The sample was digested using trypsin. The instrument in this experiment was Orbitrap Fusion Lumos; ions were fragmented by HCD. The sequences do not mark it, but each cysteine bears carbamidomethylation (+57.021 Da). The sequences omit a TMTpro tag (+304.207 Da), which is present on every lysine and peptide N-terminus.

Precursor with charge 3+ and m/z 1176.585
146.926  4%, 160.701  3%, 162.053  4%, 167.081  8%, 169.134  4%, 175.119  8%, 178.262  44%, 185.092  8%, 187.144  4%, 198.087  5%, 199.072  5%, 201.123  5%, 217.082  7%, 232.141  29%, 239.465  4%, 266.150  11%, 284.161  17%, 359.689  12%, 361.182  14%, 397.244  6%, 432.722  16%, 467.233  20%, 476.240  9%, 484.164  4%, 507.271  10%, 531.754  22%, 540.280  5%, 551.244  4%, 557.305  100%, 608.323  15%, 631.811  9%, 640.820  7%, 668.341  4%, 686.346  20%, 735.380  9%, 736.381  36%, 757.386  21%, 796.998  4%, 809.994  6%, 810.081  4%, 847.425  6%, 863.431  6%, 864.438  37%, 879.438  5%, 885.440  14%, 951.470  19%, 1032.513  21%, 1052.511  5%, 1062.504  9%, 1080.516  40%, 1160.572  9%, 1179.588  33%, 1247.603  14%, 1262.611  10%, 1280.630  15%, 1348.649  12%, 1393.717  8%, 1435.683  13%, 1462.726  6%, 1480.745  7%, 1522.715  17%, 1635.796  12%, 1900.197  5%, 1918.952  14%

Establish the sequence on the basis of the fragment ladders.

The precursor ion at m/z 1176.585 carries charge 3+, so its neutral mass is 3526.733 Da.

y ladder from the C-terminus, baseline water + proton = 19.018:
y1 175.119: +156.101 = R
y2 232.141: +57.022 = G
y3 361.182: +129.041 = E
y5 557.305: +196.123 = a gap that fits P + V (order open)
y6 686.346: +129.041 = E
y7 757.386: +71.040 = A
y8 885.440: +128.054 = Q
y9 1032.513: +147.073 = F
y10 1160.572: +128.059 = Q
y11 1247.603: +87.031 = S
y12 1348.649: +101.046 = T
y13 1435.683: +87.034 = S
y14 1522.715: +87.032 = S
y15 1635.796: +113.081 = L/I
y? 1918.952: +283.156 = a stretch that the mass alone does not identify
Going from the last y ion to the whole peptide (MH+): 1608.79 = a stretch that the mass alone does not identify

b series, N-terminal residue first, counted from a proton (1.007):
b2 507.271: +506.264 = a gap that fits D + S, after taking off the terminal +304.21 (order open)
b3 608.323: +101.052 = T
b4 736.381: +128.058 = Q
b5 864.438: +128.057 = Q
b6 951.470: +87.032 = S
b7 1080.516: +129.046 = E
b8 1179.588: +99.072 = V
b9 1280.630: +101.042 = T
b10 1393.717: +113.087 = L/I
b11 1480.745: +87.028 = S

Joining the ladders at b 1480.745 and y 1918.952: 129.05 = E

These singly charged ions give only part of the sequence: [gap 506.264]TQQSEVTLSE[gap 283.156]LSSTSQFQAE[gap 196.123]EGR. Mass does not tell L from I, so L stands for either.

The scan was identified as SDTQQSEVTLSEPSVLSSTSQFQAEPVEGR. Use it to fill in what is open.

Gap 506.264 -> [+304.2071]-SD (506.266)
Gap 283.156 -> PSV (283.153)
Gap 196.123 -> PV (196.121)
Whole peptide: calculated 3526.724 Da, measured 3526.733.

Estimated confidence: near certain, 99%
Ion assignments: 167.08 = internal PS-H2O, 175.12 = y1, 185.09 = internal PS, 199.07 = internal DT-H2O, 201.12 = internal VT, 217.08 = internal DT, 232.14 = y2, 266.15 = internal PSV-H2O, 284.16 = internal PSV, 361.18 = y3, 397.24 = internal PSVL, 507.27 = b2, 540.28 = y5-NH3, 557.31 = y5, 608.32 = b3, 668.34 = y6-H2O, 686.35 = y6, 736.38 = b4, 757.39 = y7, 864.44 = b5, 885.44 = y8, 951.47 = b6, 1032.51 = y9, 1062.50 = b7-H2O, 1080.52 = b7, 1160.57 = y10, 1179.59 = b8, 1247.60 = y11, 1262.61 = b9-H2O, 1280.63 = b9, 1348.65 = y12, 1393.72 = b10, 1435.68 = y13, 1462.73 = b11-H2O, 1480.75 = b11, 1522.72 = y14, 1635.80 = y15, 1918.95 = y18